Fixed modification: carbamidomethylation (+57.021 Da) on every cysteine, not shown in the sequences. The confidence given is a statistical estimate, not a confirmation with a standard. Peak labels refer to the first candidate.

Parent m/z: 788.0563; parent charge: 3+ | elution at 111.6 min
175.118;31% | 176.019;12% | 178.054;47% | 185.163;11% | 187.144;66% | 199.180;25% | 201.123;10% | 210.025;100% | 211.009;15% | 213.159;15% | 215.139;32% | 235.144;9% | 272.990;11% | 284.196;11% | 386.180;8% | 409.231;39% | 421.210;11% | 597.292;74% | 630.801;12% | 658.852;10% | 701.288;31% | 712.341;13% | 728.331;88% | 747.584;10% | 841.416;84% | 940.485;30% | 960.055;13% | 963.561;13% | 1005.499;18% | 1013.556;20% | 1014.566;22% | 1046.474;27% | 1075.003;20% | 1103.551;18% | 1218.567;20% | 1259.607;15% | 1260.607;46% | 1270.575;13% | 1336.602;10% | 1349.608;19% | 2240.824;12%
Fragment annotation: {"728.331": "y6", "841.416": "y7", "597.292": "y5", "187.144": "a2", "409.231": "y3", "215.139": "b2", "175.118": "y1", "940.485": "y8", "1218.567": "y10", "1103.551": "y9", "1259.607": "b12", "213.159": "VI internal", "185.163": "VI-CO internal", "421.210": "y7²⁺"}
What it could be:
* TIIDKSSENGVDYVIMGMPHR (0.90)
Formula: C101H164N28O33S2
Precursor mass error: +0.6 ppm
Share of listed intensity explained: 49%
Bonds covered: 9 of 20
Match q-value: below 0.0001
Protein match: 2-oxoglutarate dehydrogenase complex component E1 (OGDH, Q02218)
Order not fixed by the main ion series: T1-I2, I3-V11, G17-M18, P19-H20

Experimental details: Organisms in this study: Homo sapiens and Mus musculus. Enzyme: trypsin. MS instrument: Q Exactive.